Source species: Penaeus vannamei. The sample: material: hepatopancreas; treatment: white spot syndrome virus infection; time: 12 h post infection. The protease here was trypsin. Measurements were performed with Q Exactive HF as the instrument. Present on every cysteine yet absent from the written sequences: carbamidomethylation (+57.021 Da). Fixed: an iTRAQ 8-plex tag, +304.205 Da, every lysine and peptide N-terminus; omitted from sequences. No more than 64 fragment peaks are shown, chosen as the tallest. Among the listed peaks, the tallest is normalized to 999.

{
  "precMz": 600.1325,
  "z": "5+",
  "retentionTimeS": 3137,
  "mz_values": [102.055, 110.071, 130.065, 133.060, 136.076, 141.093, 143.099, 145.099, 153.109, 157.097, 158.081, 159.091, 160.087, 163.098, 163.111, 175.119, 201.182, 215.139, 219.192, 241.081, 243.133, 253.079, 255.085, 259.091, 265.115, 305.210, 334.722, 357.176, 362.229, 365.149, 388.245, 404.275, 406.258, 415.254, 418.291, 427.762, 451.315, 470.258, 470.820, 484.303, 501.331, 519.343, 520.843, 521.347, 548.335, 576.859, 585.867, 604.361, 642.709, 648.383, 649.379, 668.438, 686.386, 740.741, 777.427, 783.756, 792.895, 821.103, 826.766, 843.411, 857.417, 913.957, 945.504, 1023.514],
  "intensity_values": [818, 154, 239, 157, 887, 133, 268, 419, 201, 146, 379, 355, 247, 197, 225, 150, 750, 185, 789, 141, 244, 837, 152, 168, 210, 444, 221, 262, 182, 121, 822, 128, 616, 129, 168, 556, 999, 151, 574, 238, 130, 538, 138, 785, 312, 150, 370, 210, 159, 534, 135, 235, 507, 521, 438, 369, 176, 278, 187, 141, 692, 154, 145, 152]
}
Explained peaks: 102.055 is imm. E, 136.076 is imm. Y, 215.139 is int. LE-CO, 241.081 is int. EE-H2O, 243.133 is int. LE, 259.091 is int. EE, 305.210 is whole tag, 406.258 is b1, 451.315 is y1, 470.820 is y3 2+, 501.331 is b2-H2O, 519.343 is b2, 521.347 is y4 2+, 576.859 is y5-H2O 2+, 585.867 is y5 2+, 604.361 is y10 3+, 642.709 is y11 3+, 648.383 is b3, 686.386 is y12 3+, 740.741 is y13 3+, 777.427 is b4, 783.756 is y14 3+, 792.895 is b10 2+, 826.766 is y15 3+, 857.417 is b11 2+, 913.957 is b12 2+
Interpretation: TLEEYMDRIEELETGKK
How sure: 99%
Molecular formula: C110[13C]21H218N31[15N]3O42S; Explained intensity: 51%; Bond coverage: 13 of 16; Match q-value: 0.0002; Species: Penaeus vannamei; Precursor neutral mass: 2995.626 Da; Stretches of unproven order: R8-E10, G15-K16